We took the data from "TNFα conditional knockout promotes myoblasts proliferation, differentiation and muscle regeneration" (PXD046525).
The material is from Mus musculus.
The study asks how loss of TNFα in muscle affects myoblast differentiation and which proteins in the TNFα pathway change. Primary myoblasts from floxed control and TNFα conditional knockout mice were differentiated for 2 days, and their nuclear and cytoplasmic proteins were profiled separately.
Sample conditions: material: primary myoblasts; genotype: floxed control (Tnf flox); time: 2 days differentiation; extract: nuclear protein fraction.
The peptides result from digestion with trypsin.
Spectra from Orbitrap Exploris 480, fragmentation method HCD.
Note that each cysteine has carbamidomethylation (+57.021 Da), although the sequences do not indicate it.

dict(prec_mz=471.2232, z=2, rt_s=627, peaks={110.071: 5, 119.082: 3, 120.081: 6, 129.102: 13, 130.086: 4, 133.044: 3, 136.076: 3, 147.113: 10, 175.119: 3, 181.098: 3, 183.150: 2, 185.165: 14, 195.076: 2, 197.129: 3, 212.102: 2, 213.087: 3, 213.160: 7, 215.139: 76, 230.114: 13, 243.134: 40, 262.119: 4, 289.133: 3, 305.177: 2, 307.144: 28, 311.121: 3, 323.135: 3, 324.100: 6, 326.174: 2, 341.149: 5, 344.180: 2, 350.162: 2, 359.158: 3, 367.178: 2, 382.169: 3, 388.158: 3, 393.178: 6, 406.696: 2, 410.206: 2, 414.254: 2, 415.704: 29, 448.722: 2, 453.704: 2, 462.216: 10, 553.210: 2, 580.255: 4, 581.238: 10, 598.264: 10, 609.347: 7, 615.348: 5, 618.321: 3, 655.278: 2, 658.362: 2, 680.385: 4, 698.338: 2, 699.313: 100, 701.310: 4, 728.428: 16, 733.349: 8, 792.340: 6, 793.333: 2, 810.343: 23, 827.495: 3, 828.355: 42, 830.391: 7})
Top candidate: LETQYCK
Match confidence: 98%
Calculated mass: 940.4324 Da
Mass error: -0.6 ppm
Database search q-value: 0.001
Order taken from the database: Q4-Y5
Assignments:
m/z 129.102: y1-H2O
m/z 130.086: y1-NH3
m/z 133.044: Imm-C(cam)
m/z 136.076: Imm-Y
m/z 147.113: y1
m/z 212.102: TQ-H2O internal
m/z 215.139: a2
m/z 230.114: TQ internal
m/z 243.134: b2
m/z 289.133: y2-H2O
m/z 307.144: y2
m/z 324.100: YC internal
m/z 326.174: b3-H2O
m/z 344.180: b3
m/z 350.162: y5++
m/z 359.158: ETQ internal
m/z 393.178: TQY internal
m/z 462.216: precursor-H2O++
m/z 553.210: TQYC internal
m/z 580.255: y4-H2O
m/z 581.238: y4-NH3
m/z 598.264: y4
m/z 699.313: y5
m/z 810.343: y6-H2O
m/z 828.355: y6